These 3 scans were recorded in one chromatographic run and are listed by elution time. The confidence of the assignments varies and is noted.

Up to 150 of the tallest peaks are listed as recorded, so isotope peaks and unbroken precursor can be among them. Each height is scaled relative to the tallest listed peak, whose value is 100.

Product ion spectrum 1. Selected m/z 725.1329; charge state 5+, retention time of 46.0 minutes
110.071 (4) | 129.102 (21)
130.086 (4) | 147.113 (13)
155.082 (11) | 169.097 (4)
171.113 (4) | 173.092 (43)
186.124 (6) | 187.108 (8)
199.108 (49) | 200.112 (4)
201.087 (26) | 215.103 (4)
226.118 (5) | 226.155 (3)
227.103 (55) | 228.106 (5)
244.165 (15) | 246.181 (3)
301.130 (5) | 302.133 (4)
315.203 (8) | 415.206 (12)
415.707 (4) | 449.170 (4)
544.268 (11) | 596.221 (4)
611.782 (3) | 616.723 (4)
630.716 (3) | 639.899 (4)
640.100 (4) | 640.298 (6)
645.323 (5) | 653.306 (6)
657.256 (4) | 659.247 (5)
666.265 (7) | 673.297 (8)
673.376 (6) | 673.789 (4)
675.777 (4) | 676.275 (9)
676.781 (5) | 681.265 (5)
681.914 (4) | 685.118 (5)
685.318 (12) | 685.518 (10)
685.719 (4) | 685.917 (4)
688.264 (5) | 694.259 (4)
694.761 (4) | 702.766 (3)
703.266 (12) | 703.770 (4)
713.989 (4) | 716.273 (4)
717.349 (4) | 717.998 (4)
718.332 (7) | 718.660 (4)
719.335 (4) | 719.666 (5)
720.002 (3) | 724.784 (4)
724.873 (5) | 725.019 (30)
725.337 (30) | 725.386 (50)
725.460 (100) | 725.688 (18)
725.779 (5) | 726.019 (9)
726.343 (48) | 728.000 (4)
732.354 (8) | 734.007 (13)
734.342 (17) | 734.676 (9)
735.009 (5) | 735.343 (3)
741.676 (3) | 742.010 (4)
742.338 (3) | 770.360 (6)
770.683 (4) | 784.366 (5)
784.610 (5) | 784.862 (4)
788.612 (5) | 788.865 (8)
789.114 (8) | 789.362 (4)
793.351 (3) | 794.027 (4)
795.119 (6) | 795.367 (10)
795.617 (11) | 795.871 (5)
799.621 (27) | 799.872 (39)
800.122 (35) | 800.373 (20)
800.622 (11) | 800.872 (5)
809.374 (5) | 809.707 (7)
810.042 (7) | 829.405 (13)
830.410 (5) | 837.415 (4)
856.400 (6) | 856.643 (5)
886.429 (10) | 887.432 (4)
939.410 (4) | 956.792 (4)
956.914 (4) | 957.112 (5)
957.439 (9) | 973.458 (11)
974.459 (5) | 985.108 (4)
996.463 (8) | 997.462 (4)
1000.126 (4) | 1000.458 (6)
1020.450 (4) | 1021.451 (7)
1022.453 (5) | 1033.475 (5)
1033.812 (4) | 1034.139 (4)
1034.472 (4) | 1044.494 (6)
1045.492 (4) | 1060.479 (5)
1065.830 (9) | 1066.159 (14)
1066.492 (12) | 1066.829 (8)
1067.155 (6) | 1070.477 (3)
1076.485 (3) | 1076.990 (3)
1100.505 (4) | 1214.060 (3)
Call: AEPEPTEGAEGKPEPPKDAEQEPAAASGPSTGGDAPK plus a sodium ion in place of a proton (+21.982 Da), site not determined
Match confidence: possible, 40%
Other possibilities: anything else [possible, 60%]
Identified fragments: 173.092 (a2), 799.872 (b16-H2O++), 201.087 (b2), 129.102 (y1-H2O), 800.373 (b16-H2O++ M+1), 734.342 (y23+++ M+1), 244.165 (y2), 1066.159 (y33+++ M+1), 147.113 (y1), 734.007 (y23+++), 829.405 (y9), 685.318 (y35^5 M+1), 415.206 (y9++), 1066.492 (y33+++ M+2), 973.458 (y11), 544.268 (y6), 886.429 (y10), 685.518 (y35^5 M+2), 1065.830 (y33+++), 734.676 (y23+++ M+2), 732.354 (y8), 315.203 (y3), 1066.829 (y33+++ M+3), 810.042 (y25+++ M+2), 809.707 (y25+++ M+1), 1044.494 (y12), 809.374 (y25+++), 974.459 (y11 M+1), 830.410 (y9 M+1), 800.872 (b16-H2O++ M+2), 685.118 (y35^5), 645.323 (y7), 735.009 (y23+++ M+3), 1033.475 (y32+++), 415.707 (y9++ M+1), 1033.812 (y32+++ M+1), 1100.505 (y23++), 130.086 (y1-NH3), 1045.492 (y12 M+1), 685.719 (y35^5 M+3), 887.432 (y10 M+1), 1034.472 (y32+++ M+3), 1034.139 (y32+++ M+2), 939.410 (y20++), 226.155 (y2-H2O)

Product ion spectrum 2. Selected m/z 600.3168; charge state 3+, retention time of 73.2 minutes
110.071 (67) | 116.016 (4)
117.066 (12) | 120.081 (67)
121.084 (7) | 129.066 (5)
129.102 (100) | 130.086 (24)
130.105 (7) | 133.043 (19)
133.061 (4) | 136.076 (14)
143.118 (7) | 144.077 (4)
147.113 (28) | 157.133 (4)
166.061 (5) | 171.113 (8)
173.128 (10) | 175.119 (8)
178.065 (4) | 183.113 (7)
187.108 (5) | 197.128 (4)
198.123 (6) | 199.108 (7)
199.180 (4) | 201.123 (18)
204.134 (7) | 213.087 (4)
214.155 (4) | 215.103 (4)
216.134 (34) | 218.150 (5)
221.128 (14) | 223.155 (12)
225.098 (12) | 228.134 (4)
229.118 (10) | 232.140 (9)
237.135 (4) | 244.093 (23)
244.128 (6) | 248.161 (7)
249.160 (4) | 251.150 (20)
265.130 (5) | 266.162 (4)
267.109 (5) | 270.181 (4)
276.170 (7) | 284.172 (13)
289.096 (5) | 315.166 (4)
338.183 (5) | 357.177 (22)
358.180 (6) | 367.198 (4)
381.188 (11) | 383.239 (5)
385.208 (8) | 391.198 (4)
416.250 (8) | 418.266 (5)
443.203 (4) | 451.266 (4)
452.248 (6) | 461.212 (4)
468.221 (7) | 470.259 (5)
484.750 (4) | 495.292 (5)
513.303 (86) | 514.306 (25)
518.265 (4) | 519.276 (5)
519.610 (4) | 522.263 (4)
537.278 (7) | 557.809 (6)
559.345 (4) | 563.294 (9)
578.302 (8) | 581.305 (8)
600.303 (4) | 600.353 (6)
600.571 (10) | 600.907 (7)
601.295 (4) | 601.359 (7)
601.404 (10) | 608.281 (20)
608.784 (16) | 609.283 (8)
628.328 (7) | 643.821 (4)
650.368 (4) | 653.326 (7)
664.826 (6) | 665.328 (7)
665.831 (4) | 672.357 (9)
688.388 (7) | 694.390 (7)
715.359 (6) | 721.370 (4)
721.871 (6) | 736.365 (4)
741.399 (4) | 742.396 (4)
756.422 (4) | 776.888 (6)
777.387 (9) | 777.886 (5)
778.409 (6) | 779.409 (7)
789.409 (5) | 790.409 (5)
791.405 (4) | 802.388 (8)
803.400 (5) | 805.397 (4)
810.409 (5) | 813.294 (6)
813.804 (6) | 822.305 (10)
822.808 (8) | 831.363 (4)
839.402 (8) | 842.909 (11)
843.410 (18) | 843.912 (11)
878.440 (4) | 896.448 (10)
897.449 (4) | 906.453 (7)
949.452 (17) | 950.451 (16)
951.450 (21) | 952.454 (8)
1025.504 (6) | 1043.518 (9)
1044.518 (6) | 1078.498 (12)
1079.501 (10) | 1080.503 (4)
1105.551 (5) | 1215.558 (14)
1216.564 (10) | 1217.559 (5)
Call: [+57.0215]-SVHSLISDFKDPPTAK
Match confidence: possible, 50%
Other possibilities: SVH[+57.0215]SLISDFKDPPTAK [unlikely, 15%]; anything else [unlikely, 35%]
Identified fragments for the first candidate: 129.102 (y1-H2O), 513.303 (y5), 110.071 (H immonium), 120.081 (F immonium), 216.134 (a2), 147.113 (y1), 514.306 (y5 M+1), 130.086 (y1-NH3), 201.123 (y2-NH3), 117.066 (a1), 381.188 (b3), 896.448 (b8), 1043.518 (b9), 563.294 (b5-H2O), 416.250 (y4), 581.305 (b5), 628.328 (y6), 468.221 (b4), 694.390 (b6), 130.105 (y1-H2O M+1), 121.084 (F immonium M+1), 452.248 (y8++), 244.128 (b2), 1025.504 (b9-H2O), 778.409 (y14++), 1044.518 (b9 M+1), 495.292 (y5-H2O), 1105.551 (y10), 218.150 (y2), 338.183 (HSL internal), 519.276 (y14+++), 451.266 (HSLI internal), 643.821 (b11++), 897.449 (b8 M+1), 522.263 (b9++), 878.440 (b8-H2O), 391.198 (DFK internal), 519.610 (y14+++ M+1), 756.422 (y7), 367.198 (PPTA internal)

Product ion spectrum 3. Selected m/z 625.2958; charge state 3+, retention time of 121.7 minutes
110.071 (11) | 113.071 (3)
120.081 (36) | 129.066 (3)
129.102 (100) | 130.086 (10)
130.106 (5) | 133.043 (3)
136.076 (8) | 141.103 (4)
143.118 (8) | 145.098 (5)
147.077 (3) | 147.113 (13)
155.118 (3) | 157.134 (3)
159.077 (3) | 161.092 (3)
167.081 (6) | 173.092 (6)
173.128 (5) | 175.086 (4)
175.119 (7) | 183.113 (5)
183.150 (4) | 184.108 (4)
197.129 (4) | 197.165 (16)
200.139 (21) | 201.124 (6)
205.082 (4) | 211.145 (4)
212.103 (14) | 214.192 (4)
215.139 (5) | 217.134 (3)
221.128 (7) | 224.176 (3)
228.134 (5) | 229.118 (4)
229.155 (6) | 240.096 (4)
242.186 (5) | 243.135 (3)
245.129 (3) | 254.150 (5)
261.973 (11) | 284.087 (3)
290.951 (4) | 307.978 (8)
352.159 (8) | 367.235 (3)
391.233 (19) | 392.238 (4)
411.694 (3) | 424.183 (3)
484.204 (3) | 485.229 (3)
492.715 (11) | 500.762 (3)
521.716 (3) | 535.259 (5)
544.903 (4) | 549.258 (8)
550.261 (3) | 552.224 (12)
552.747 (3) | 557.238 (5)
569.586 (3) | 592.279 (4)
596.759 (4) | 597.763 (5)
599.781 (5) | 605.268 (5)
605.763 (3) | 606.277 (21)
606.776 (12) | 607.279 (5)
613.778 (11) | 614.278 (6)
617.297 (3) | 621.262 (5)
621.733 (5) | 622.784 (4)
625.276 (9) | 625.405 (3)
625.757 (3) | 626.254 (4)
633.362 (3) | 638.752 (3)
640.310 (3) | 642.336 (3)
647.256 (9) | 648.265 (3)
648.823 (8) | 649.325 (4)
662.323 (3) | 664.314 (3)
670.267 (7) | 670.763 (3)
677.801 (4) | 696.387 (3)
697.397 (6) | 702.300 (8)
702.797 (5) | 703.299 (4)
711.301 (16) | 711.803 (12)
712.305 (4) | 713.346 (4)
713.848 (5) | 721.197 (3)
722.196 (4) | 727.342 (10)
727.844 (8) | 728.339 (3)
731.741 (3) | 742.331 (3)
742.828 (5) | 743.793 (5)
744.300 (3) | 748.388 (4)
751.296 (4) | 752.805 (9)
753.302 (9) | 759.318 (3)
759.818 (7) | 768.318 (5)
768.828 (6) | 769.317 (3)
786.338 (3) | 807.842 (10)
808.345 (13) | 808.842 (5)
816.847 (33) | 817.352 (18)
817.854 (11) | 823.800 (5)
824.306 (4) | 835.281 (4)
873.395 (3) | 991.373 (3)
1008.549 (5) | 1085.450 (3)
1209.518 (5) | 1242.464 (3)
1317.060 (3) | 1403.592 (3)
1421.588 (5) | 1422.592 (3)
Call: KIPNPDFFEDLEPFK and a calcium ion in place of two protons (+37.947 Da), position not fixed by the fragments
Match confidence: probable, 90%
Other possibilities: nothing close
Protein match: Calnexin (CANX, A7Z066)
Protein positions: 402-416
Identified fragments: 129.102 (y1-H2O), 120.081 (F immonium), 816.847 (y13++), 391.233 (y3), 817.352 (y13++ M+1), 711.301 (y11++), 808.345 (y13-NH3++), 147.113 (y1), 711.803 (y11++ M+1), 817.854 (y13++ M+2), 807.842 (y13-H2O++), 130.086 (y1-NH3), 702.300 (y11-H2O++), 759.818 (y12-NH3++), 702.797 (y11-H2O++ M+1), 621.262 (b10++), 1209.518 (y9), 1421.588 (y11), 130.106 (y1-H2O M+1), 742.828 (b12++ M+1), 242.186 (b2), 808.842 (y13-NH3++ M+1), 768.318 (y12++), 605.268 (y9++), 214.192 (a2), 748.388 (y6), 392.238 (y3 M+1), 677.801 (b11++), 544.903 (y13+++), 703.299 (y11-H2O++ M+2), 712.305 (y11++ M+2), 742.331 (b12++), 873.395 (y14++), 224.176 (b2-H2O), 1403.592 (y11-H2O), 759.318 (y12-H2O++), 633.362 (y5), 1422.592 (y11 M+1), 424.183 (PNPD internal)

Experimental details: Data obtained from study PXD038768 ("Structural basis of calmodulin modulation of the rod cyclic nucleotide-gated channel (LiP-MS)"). Sampled organism(s): Bos taurus. Limited proteolysis coupled to mass spectrometry (LiP-MS) was used to map structural changes in the rod cyclic nucleotide-gated channel when it binds calmodulin, directly in native bovine rod outer segment membranes. Membrane suspensions were incubated with increasing amounts of calmodulin (0-3 ug) and briefly digested with proteinase K (LiP), or mock-treated with water as trypsin-only controls, in quadruplicates. Recorded for this sample: material: rod outer segment membranes. Digest: trypsin. The fragmentation method was HCD, and the measurements were made on Orbitrap Exploris 480.